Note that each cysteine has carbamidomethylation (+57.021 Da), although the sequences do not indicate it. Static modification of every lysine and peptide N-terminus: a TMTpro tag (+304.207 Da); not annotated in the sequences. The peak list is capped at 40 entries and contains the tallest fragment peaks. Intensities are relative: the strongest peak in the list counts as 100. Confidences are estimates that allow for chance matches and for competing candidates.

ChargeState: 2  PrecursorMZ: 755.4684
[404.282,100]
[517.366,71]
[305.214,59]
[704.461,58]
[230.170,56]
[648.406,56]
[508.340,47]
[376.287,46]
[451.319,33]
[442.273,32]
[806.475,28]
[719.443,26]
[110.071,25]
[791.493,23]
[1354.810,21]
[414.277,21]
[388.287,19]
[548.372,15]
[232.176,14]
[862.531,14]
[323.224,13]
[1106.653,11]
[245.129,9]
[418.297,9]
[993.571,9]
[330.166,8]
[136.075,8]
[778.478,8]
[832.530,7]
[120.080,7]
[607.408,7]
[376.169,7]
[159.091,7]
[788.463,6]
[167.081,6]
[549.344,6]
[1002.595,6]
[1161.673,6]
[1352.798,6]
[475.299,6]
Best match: VLMASPVGK
Confidence: very strong
Molecular formula: C56[13C]14H122N12[15N]4O17S | Calculated mass: 1508.9246 Da | Matched intensity: 66% | Bonds covered: 8 of 8 | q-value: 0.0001 | Protein: Importin-4 (Ipo4, Q8VI75) | Position in protein: 969-977 | Organism: Mus musculus | Neutral mass: 1508.922 Da
Explained peaks: 305.214 (cleaved tag), 376.287 (a(1)), 404.282 (b(1)), 451.319 (y(1)), 508.340 (y(2)), 517.366 (b(2)), 607.408 (y(3)), 648.406 (b(3)), 704.461 (y(4)), 719.443 (b(4)), 778.478 (a(5)), 788.463 (b(5)-H2O), 791.493 (y(5)), 806.475 (b(5)), 862.531 (y(6)), 993.571 (y(7)), 1002.595 (b(7)), 1106.653 (y(8))

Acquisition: Taxon: Mus musculus. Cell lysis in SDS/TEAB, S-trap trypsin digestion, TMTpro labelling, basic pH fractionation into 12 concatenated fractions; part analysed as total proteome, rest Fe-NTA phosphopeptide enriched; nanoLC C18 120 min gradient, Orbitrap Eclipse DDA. Conditions of this sample: material: chondrocytes; extract: total protein (unenriched); fraction: 10. The peptides result from digestion with trypsin.